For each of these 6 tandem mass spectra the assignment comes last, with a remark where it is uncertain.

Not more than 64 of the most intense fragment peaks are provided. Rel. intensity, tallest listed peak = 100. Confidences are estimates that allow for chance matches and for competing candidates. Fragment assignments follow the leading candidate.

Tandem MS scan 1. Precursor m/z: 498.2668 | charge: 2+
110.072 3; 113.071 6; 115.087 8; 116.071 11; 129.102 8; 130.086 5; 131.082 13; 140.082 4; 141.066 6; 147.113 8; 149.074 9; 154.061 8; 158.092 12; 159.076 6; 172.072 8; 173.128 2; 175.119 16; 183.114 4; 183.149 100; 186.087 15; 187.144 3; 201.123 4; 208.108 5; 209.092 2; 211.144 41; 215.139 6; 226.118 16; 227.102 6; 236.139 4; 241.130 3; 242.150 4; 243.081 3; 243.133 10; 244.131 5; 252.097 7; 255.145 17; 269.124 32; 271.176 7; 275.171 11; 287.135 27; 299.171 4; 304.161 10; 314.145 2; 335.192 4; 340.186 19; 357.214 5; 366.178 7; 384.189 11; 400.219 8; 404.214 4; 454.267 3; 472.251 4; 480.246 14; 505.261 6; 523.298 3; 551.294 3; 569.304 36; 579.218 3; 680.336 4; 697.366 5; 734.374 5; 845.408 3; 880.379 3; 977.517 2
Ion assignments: y1 +R at 175.119 | y2 +E at 304.161 | y4 +PA at 472.251 | y5 +P at 569.304 | y6 +Q at 697.366 | b3 +GGA at 186.087 | b4 +L at 299.171 | y2-NH3 at 287.135 | y5-H2O at 551.294 | y6-NH3 at 680.336 | a3 at 158.092 | a4 at 271.176 | internal GAL at 242.150
Proposed peptides:
1. GGALQPPAER	95%
Formula: C42H70N14O14
Theoretical neutral mass: 994.5196 Da
Error: -0.5 ppm
Backbone bonds with an ion: 6 of 9
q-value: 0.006
Stretches of unproven order: G1-A3, P7-A8

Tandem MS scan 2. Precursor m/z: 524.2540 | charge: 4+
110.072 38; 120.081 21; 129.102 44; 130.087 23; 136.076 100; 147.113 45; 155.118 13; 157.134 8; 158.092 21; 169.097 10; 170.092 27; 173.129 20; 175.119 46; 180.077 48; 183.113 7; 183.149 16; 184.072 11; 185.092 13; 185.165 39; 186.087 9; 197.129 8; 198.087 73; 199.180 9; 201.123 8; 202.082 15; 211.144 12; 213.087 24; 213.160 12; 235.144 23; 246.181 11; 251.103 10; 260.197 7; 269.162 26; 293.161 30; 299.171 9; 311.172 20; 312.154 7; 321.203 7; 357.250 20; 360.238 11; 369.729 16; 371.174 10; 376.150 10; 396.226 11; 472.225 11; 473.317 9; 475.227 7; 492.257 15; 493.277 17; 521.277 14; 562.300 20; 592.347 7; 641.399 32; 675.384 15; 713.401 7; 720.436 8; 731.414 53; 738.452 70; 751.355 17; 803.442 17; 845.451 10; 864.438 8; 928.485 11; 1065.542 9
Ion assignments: y1 +R at 175.119 | y3 +GK at 360.238 | y4 +L at 473.317 | y7 +DQE at 845.451 | b2 +IV at 213.160 | b6 at 751.355 | y1-NH3 at 158.092 | y6-NH3 at 713.401 | y8-CH4SO at 928.485 | y9-CH4SO at 1065.542 | a2 at 185.165 | internal YPD at 376.150 | imm(H) at 110.072 | imm(Y) at 136.076
Proposed peptides:
1. IVYPDYVDHM[Oxidation]DQELGKR	70%

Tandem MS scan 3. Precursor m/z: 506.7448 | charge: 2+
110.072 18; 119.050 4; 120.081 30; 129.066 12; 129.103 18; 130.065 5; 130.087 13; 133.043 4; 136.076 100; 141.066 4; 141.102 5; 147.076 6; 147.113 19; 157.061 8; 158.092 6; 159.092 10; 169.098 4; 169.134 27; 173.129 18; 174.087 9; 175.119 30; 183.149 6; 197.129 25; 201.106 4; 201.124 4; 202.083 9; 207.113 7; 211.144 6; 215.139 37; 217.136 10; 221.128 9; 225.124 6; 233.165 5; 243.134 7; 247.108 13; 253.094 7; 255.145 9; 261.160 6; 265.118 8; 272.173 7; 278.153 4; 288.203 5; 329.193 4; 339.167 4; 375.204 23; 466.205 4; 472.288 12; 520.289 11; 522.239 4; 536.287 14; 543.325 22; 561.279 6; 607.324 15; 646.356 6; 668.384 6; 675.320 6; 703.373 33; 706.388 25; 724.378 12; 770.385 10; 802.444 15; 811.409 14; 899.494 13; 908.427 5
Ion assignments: y1 +R at 175.119 | y2 +P at 272.173 | y4 +FT at 520.289 | y6 +GF at 724.378 | y7 +S at 811.409 | b2 +NS at 202.083 | y1-NH3 at 158.092 | y2-NH3 at 255.145 | a2 at 174.087 | imm(F) at 120.081
Proposed peptides:
1. NSSGFFTPR	80%

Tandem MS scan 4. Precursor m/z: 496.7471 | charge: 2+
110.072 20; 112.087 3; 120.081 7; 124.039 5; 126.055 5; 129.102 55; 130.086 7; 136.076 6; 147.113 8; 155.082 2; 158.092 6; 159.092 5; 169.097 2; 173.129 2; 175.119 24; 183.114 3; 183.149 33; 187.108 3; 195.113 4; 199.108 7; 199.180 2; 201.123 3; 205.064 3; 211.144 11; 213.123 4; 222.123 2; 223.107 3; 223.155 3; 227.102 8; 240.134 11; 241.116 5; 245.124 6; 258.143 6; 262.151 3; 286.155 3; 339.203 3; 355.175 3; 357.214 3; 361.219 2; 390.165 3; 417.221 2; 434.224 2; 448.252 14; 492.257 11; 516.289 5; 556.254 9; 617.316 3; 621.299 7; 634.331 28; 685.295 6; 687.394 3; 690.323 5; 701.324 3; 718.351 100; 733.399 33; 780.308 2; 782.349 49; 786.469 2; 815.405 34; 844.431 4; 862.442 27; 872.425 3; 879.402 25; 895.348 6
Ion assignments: y1 +R at 175.119 | y4 +YAM[Oxidation] at 556.254 | y5 +E at 685.295 | y6 +P at 782.349 | y7 +P at 879.402 | b2 +LP at 211.144 | y1-NH3 at 158.092 | y4-CH4SO at 492.257 | y5-CH4SO at 621.299 | y6-CH4SO at 718.351 | y7-CH4SO at 815.405 | a2 at 183.149 | internal PEY at 390.165 | imm(R-NH3) at 112.087 | imm(Y) at 136.076
Proposed peptides:
1. LPPEYAM[Oxidation]R	90%
Formula: C44H69N11O13S
Theoretical neutral mass: 991.4797 Da
Error: -0.1 ppm
Backbone bonds with an ion: 5 of 7
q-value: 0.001
Stretches of unproven order: Y5-M7

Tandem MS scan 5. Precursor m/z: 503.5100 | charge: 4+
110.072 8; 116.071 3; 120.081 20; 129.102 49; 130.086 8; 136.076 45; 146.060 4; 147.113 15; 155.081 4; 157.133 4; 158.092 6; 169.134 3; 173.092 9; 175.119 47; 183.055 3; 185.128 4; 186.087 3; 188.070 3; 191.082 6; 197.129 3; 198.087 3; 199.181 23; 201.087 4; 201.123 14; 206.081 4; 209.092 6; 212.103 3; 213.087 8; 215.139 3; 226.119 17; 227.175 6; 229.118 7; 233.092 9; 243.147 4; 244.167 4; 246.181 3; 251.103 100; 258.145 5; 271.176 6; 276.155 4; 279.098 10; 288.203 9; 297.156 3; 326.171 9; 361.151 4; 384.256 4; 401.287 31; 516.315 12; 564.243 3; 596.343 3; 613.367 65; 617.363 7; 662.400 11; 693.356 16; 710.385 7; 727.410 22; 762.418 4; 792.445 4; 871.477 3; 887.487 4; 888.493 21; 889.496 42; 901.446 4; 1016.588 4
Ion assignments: none made
Proposed peptides: not identified

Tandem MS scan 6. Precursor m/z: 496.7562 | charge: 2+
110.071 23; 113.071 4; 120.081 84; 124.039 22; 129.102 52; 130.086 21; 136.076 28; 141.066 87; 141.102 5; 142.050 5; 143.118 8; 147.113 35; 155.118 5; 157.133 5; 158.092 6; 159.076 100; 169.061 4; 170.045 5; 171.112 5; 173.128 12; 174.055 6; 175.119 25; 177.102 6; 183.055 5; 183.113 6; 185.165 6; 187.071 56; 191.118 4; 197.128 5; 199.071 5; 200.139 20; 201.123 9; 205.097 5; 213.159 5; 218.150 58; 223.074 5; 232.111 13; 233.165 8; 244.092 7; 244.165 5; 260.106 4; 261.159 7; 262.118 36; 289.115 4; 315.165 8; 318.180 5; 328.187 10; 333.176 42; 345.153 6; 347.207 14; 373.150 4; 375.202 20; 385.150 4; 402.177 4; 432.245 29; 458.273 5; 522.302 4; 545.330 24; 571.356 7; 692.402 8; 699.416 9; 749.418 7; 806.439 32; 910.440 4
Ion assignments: y1 +K at 147.113 | y3 +EG at 333.176 | y6 +LVF at 692.402 | y7 +N at 806.439 | b2 +EG at 187.071 | y1-H2O at 129.102 | y1-NH3 at 130.086 | y3-H2O at 315.165 | y4-NH3++ at 232.111 | b2-H2O at 169.061 | a2 at 159.076 | imm(F) at 120.081
Proposed peptides:
1. EGNLVFEGK	45%

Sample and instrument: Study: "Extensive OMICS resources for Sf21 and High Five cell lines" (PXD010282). Species in the dataset: Spodoptera frugiperda and Trichoplusia ni. Enzyme: trypsin. Fragments with a clear isotope pattern were recalculated as singly charged ions.